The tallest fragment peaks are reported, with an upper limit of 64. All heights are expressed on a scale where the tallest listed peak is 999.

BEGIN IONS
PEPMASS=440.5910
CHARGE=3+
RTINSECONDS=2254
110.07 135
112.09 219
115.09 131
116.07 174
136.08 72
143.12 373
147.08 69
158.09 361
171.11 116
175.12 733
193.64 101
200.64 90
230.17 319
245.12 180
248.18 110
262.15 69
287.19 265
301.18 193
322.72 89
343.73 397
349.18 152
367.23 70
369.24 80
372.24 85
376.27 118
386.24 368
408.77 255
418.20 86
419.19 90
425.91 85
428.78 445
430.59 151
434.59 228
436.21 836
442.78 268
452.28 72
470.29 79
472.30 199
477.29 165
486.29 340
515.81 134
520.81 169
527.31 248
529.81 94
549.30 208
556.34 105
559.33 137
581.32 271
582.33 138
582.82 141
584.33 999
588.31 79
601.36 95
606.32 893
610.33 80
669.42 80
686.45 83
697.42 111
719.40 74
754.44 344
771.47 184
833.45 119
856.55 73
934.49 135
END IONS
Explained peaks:
584.33: b4-NH3
606.32: y6
436.21: y4
175.12: y1
143.12: int(GI-CO)
386.24: b6²⁺
158.09: y1-NH3
754.44: b6-NH3
486.29: b8²⁺
230.17: tag ion
442.78: b7²⁺
527.31: b3-NH3
434.59: precursor-H2O³⁺
112.09: Imm-R-NH3
549.30: y5
301.18: b4²⁺
771.47: b6
245.12: y2-NH3
520.81: b9-H2O²⁺
477.29: b8-H2O²⁺
349.18: y3
934.49: y10
833.45: y9
171.11: int(GI)
697.42: b5-NH3
193.64: b1²⁺
601.36: b4
529.81: b9²⁺
419.19: y4-NH3
418.20: y4-H2O
588.31: y6-H2O
470.29: b2-NH3
719.40: y7
262.15: y2
Peptide call: (tmt)-RTGGIGLSSSR - firm
Modified residues: a TMT 6/10/11-plex tag on the N-terminus; Elemental formula: C51[13C]4H99N18[15N]O18; Matched intensity: 68%; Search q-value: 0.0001; Protein match: Myosin heavy chain, non-muscle (zip, Q99323); Order not fixed by the main ion series: none

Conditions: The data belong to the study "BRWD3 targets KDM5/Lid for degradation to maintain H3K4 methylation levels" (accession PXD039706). Source species: Drosophila melanogaster. Enzyme: trypsin. Instrument and fragmentation method: Orbitrap Fusion, HCD.